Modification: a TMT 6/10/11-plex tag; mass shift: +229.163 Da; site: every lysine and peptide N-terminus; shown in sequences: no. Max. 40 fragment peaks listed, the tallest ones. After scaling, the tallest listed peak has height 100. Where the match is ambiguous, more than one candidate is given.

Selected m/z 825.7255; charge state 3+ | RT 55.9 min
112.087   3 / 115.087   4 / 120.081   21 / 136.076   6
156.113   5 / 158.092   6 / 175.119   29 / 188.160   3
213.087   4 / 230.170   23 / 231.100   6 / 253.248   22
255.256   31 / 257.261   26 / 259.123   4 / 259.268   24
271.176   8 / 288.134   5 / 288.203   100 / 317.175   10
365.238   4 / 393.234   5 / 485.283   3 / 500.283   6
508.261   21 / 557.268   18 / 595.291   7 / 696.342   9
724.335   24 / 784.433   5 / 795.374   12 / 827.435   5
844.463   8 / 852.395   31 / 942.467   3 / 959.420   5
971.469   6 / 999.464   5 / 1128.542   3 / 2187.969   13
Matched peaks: y1 +R at 175.119, y2 +L at 288.203, y4 +PD at 500.283, y7 +STR at 844.463, b1 +Y at 393.234, b2 +D at 508.261, b3 +S at 595.291, b4 +E at 724.335, b5 +A at 795.374, b6 +G at 852.395, b7 +F at 999.464, b17 at 2187.969, y1-17 at 158.092, y2-17 at 271.176, y7-17 at 827.435, y8-17 at 942.467, y9-17 at 1128.542, a1 at 365.238, a4 at 696.342, a7 at 971.469, int PD at 213.087, int TE at 231.100, int TW at 288.134, R-17 immonium at 112.087, F immonium at 120.081, Y immonium at 136.076, whole tag at 230.170
Top candidate: YDSEAGFTETWDSTRPDLR 99%
Chemical formula: C105[13C]4H160N27[15N]O38
Error: -0.2 ppm
Share of listed intensity explained: 70%
Bond coverage: 11 of 18
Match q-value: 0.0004
Organism: Pisum sativum
Residues the ladder does not order: T8-D12, S13-R15, P16-D17

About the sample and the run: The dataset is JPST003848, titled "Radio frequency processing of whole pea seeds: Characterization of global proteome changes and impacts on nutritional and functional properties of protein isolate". The sample originates from Lathyrus oleraceus subsp. oleraceus. Experimental condition: material: seed protein isolate. Enzyme: trypsin. Data acquired on Q Exactive.